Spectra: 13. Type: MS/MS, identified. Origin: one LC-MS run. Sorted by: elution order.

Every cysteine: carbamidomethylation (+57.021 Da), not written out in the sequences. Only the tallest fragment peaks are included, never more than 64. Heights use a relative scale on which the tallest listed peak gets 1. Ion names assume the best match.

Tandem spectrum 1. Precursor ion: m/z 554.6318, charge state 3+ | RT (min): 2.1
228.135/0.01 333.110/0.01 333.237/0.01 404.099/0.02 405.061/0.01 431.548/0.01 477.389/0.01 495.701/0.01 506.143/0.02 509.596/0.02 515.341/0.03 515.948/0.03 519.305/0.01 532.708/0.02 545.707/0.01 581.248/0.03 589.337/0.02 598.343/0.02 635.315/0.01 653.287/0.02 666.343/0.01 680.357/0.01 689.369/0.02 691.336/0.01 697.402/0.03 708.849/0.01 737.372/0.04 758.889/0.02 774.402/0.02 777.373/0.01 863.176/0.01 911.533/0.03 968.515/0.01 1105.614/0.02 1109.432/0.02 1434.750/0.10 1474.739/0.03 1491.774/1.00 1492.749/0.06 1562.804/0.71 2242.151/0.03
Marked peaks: 697.402 [y6] | 911.533 [y8 +TI] | 1105.614 [y10 +GH] | 689.369 [y13^2 +SNA] | 1434.750 [y14 +G] | 1491.774 [y15 +G] | 1562.804 [y16 +A] | 228.135 [b3 +VAG] | 680.357 [y13-H2O^2] | 1474.739 [y15-NH3]
Ranking: {"VAGGSNAGHTIVHEGKK": "90%"}

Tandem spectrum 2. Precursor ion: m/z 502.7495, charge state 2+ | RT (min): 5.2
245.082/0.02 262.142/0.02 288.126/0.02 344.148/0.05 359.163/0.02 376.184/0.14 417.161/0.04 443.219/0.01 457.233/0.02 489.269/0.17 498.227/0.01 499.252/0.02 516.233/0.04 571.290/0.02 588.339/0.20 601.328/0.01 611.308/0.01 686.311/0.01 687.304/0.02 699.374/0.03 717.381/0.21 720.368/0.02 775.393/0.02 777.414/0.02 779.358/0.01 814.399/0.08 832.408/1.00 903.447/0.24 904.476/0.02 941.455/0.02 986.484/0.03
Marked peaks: 262.142 [y2 +DK] | 376.184 [y3 +N] | 489.269 [y4 +I] | 588.339 [y5 +V] | 717.381 [y6 +E] | 832.408 [y7 +D] | 903.447 [y8 +A] | 417.161 [b4] | 516.233 [b5 +V] | 699.374 [y6-H2O] | 814.399 [y7-H2O] | 443.219 [y8-H2O^2] | 498.227 [b5-H2O] | 611.308 [b6-H2O] | 344.148 [internal-DEV] | 457.233 [internal-DEVI]
Ranking: {"TADEVINDK": "99%"}

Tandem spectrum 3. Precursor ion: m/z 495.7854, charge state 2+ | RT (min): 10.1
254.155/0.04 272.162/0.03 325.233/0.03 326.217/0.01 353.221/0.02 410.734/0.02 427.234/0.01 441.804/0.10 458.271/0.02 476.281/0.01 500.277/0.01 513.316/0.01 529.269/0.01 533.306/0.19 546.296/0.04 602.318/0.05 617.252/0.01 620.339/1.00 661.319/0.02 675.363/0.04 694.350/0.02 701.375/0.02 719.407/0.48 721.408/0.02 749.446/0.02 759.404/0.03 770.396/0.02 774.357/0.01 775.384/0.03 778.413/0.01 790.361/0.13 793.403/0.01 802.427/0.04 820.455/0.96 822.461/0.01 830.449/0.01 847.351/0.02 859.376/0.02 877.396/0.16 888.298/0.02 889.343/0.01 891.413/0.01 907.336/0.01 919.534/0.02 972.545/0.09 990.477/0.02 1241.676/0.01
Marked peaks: 476.281 [y4] | 533.306 [y5 +G] | 620.339 [y6 +S] | 719.407 [y7 +V] | 820.455 [y8 +T] | 410.734 [y8^2] | 272.162 [b3 +AVT] | 458.271 [y4-H2O] | 353.221 [b4-H2O]
Ranking: {"AVTVSGTTVR": "99%"}

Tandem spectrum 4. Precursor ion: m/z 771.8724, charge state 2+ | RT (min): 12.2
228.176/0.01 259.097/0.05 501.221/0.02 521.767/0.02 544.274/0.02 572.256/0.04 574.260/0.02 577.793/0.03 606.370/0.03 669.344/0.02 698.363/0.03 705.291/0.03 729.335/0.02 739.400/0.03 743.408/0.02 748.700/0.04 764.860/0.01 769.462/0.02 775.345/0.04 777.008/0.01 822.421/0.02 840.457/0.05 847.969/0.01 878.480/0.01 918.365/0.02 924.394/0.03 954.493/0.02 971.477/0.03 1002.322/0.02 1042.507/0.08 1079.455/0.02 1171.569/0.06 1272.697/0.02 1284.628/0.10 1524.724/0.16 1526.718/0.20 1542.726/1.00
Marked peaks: 698.363 [y6] | 971.477 [y9 +MAA] | 1042.507 [y10 +A] | 521.767 [y10^2] | 1171.569 [y11 +E] | 1284.628 [y12 +I] | 259.097 [b2 +EE] | 501.221 [b4 +IE] | 572.256 [b5 +A] | 822.421 [y8-H2O] | 1079.455 [b10-NH3] | 1542.726 [p]
Ranking: {"EEIEAMAANHSNVK": "90%"}

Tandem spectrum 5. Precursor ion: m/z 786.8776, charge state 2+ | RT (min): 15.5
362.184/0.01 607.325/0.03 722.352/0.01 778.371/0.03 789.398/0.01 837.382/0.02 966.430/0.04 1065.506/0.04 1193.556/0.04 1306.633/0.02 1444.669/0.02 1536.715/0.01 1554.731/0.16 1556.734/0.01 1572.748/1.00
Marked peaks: 837.382 [y8] | 966.430 [y9 +E] | 1065.506 [y10 +V] | 1193.556 [y11 +Q] | 1306.633 [y12 +L] | 722.352 [y13^2 +H] | 607.325 [b5] | 362.184 [b3-H2O] | 778.371 [p-NH3^2] | 1572.748 [p]
Ranking: {"EHLQVENGFDTGAR": "90%"}

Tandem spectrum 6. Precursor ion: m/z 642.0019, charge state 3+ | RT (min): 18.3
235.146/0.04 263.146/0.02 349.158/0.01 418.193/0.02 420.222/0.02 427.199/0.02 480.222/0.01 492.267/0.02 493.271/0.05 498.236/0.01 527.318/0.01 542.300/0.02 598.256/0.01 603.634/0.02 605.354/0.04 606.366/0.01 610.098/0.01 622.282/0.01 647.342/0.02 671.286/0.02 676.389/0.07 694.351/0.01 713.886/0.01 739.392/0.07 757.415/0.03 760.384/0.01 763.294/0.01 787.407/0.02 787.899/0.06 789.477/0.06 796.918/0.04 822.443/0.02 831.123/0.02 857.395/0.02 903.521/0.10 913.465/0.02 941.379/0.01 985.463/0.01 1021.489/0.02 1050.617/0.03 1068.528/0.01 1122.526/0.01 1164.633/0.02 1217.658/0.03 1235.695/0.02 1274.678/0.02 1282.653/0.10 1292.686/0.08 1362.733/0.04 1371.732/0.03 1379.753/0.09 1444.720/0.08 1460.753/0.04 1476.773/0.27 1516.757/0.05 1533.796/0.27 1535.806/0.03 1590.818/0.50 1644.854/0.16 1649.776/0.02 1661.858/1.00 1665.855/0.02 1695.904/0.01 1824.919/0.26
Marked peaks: 492.267 [y4] | 605.354 [y5 +L] | 676.389 [y6 +A] | 789.477 [y7 +L] | 903.521 [y8 +N] | 1164.633 [y10 +NF] | 1292.686 [y12 +GA] | 1476.773 [y14 +PS] | 1533.796 [y15 +G] | 1590.818 [y16 +G] | 1661.858 [y17 +A] | 1824.919 [y18 +Y] | 1021.489 [b11] | 1516.757 [y15-NH3] | 787.407 [y16-NH3^2] | 235.146 [a2]
Ranking: {"VYAGGPSGANFNLALHHAK": "99%"}

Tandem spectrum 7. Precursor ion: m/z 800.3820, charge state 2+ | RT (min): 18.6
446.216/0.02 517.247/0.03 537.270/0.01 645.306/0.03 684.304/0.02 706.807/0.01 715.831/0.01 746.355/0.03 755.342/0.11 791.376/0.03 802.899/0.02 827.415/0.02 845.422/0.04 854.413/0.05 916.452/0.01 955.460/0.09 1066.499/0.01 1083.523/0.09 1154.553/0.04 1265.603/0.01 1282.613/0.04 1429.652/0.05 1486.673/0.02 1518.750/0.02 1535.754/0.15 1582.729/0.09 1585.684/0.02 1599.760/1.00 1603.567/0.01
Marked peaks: 537.270 [y4] | 684.304 [y5 +M(+15.99)] | 755.342 [y6 +A] | 854.413 [y7 +V] | 955.460 [y8 +T] | 1083.523 [y9 +Q] | 1154.553 [y10 +A] | 1282.613 [y11 +Q] | 1429.652 [y12 +M(+15.99)] | 1486.673 [y13 +G] | 517.247 [b5] | 645.306 [b6 +Q] | 746.355 [b7 +T] | 845.422 [b8 +V] | 916.452 [b9 +A] | 1066.499 [y9-NH3] | 827.415 [b8-H2O] | 791.376 [p-H2O^2] | 1599.760 [p]
Ranking: {"LGM(+15.99)QAQTVAM(+15.99)DFQK": "99%"}

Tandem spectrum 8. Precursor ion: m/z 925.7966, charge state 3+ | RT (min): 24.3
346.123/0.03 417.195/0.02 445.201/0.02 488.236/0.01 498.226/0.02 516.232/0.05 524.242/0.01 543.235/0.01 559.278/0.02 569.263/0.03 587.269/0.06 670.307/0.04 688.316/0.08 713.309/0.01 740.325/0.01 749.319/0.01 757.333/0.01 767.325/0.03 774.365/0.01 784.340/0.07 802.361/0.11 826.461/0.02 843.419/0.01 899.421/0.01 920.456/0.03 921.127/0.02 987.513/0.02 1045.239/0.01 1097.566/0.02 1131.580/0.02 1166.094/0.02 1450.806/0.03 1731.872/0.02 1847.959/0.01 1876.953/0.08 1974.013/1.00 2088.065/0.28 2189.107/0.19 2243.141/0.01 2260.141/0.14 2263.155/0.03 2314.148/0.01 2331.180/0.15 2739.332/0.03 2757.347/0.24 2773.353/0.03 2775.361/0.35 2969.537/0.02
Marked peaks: 826.461 [y7] | 1876.953 [y17] | 1974.013 [y18 +P] | 987.513 [y18^2] | 2088.065 [y19 +N] | 2189.107 [y20 +T] | 2260.141 [y21 +A] | 2331.180 [y22 +A] | 1166.094 [y22^2] | 346.123 [b3 +TED] | 445.201 [b4 +V] | 516.232 [b5 +A] | 587.269 [b6 +A] | 688.316 [b7 +T] | 802.361 [b8 +N] | 899.421 [b9 +P] | 2243.141 [y21-NH3] | 2314.148 [y22-NH3] | 498.226 [b5-H2O] | 569.263 [b6-H2O] | 670.307 [b7-H2O] | 784.340 [b8-H2O] | 488.236 [a5] | 559.278 [a6] | 774.365 [a8] | 2775.361 [p]
Ranking: {"TEDVAATNPPEAEPVAVEEPKVEEPK": "90%"}

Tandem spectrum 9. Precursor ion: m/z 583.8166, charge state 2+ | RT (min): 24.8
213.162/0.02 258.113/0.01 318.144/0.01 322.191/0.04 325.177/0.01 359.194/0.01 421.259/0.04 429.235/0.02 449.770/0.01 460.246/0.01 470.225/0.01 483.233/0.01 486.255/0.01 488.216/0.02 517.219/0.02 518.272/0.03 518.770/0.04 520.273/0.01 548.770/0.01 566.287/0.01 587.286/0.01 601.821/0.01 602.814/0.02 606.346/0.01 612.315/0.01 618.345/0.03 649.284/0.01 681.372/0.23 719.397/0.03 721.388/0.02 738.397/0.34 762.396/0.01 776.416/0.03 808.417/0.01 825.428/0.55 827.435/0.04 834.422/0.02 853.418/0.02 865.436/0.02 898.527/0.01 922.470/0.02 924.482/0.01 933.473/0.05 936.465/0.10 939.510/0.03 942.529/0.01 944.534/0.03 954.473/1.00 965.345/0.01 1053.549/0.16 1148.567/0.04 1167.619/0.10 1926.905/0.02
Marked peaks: 322.191 [y2 +FR] | 421.259 [y3 +V] | 681.372 [y5 +PY] | 738.397 [y6 +G] | 825.428 [y7 +S] | 954.473 [y8 +E] | 1053.549 [y9 +V] | 213.162 [b2 +LV] | 429.235 [b4 +ES] | 486.255 [b5 +G] | 808.417 [y7-NH3] | 936.465 [y8-H2O] | 518.272 [y9-H2O^2] | 518.770 [y9-NH3^2] | 827.435 [b8-H2O] | 318.144 [internal-GPY]
Ranking: {"LVESGPYVFR": "99%"}

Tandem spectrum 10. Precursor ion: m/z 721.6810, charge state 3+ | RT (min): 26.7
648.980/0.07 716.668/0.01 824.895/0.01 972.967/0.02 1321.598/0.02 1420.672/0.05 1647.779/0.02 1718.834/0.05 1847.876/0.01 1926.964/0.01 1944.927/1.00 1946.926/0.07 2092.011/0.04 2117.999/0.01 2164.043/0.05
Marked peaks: 1321.598 [y11] | 1420.672 [y12 +V] | 1718.834 [y15 +ANI] | 1847.876 [y16 +E] | 1944.927 [y17 +P] | 972.967 [y17^2] | 648.980 [y17^3] | 2092.011 [y18 +F]
Ranking: {"AFPEANIVRPSNM(+15.99)FGPEDR": "90%"}

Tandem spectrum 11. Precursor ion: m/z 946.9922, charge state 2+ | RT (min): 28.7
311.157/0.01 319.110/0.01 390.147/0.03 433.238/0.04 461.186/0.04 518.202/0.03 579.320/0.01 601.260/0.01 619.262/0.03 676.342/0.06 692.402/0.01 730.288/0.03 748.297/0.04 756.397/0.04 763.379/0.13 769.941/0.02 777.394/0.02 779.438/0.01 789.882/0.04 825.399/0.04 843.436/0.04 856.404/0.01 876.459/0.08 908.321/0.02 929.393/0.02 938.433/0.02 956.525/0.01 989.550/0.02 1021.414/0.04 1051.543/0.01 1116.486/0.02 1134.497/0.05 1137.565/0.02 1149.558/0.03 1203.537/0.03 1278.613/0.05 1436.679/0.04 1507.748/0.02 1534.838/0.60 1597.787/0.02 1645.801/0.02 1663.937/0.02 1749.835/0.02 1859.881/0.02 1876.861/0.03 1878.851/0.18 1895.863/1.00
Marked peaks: 756.397 [y6] | 843.436 [y7 +S] | 956.525 [y8 +L] | 1534.838 [y14] | 1137.565 [b11] | 579.320 [internal-PPPSSL]
Ranking: {"ETQPPPSSLLSPQDLQR": "90%"}

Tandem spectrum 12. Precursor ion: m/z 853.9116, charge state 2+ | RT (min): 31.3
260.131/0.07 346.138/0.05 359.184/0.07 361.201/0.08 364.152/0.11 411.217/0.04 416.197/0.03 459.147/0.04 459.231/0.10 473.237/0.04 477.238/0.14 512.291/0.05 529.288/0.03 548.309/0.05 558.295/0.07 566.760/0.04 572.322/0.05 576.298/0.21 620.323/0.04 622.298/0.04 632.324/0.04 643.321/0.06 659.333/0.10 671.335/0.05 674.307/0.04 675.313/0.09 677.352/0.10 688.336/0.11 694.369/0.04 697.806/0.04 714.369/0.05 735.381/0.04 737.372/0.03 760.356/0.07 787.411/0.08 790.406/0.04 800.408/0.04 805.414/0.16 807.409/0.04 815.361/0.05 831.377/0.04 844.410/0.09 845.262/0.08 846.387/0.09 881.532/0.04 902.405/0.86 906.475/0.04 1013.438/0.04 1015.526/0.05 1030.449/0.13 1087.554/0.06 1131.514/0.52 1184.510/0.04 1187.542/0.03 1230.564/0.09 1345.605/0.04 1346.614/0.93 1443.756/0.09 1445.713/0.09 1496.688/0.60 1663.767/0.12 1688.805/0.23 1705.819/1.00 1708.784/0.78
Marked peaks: 361.201 [y2 +WR] | 902.405 [y7] | 1030.449 [y8 +Q] | 1131.514 [y9 +T] | 1230.564 [y10 +V] | 364.152 [b3 +FES] | 477.238 [b4 +L] | 576.298 [b5 +V] | 677.352 [b6 +T] | 805.414 [b7 +Q] | 1346.614 [b12] | 1013.438 [y8-NH3] | 346.138 [b3-H2O] | 459.231 [b4-H2O] | 558.295 [b5-H2O] | 659.333 [b6-H2O] | 787.411 [b7-H2O] | 548.309 [a5]
Ranking: {"FESLVTQPDDVDWR": "90%"}

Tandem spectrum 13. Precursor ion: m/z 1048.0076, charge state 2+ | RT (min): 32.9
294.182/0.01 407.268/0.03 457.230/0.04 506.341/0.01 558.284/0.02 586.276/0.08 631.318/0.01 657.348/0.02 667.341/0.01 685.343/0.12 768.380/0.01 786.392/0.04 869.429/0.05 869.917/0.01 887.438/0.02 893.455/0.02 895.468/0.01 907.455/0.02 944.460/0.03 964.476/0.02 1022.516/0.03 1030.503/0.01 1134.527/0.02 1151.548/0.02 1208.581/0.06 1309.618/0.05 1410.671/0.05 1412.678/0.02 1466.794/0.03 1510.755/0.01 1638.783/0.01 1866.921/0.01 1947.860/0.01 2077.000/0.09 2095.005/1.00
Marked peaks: 294.182 [y2 +FK] | 407.268 [y3 +I] | 506.341 [y4 +V] | 893.455 [y7 +EEE] | 1022.516 [y8 +E] | 1151.548 [y9 +E] | 1208.581 [y10 +G] | 1309.618 [y11 +T] | 1410.671 [y12 +T] | 1638.783 [y14 +EV] | 869.429 [y15^2 +V] | 457.230 [b4] | 586.276 [b5 +E] | 685.343 [b6 +V] | 786.392 [b7 +T] | 887.438 [b8 +T] | 944.460 [b9 +G] | 1134.527 [y9-NH3] | 667.341 [b6-H2O] | 768.380 [b7-H2O] | 558.284 [a5] | 657.348 [a6] | 2095.005 [p]
Ranking: {"LDEVEVTTGEEEEEVIFK": "99%"}

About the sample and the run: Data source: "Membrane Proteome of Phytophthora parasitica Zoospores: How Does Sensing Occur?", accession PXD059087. The sample originates from Phytophthora nicotianae. Conditions of this sample: material: zoospore flagella membrane fraction; time: zoospore stage; medium: V8 liquid medium, then 2% water agar for 7 days, zoospores released in water; extract: membrane-enriched (Mem-PER), SDS-PAGE gel band in-gel tryptic digest. Peptides were produced with trypsin as the protease. The mass spectrometer used for acquisition was timsTOF Pro.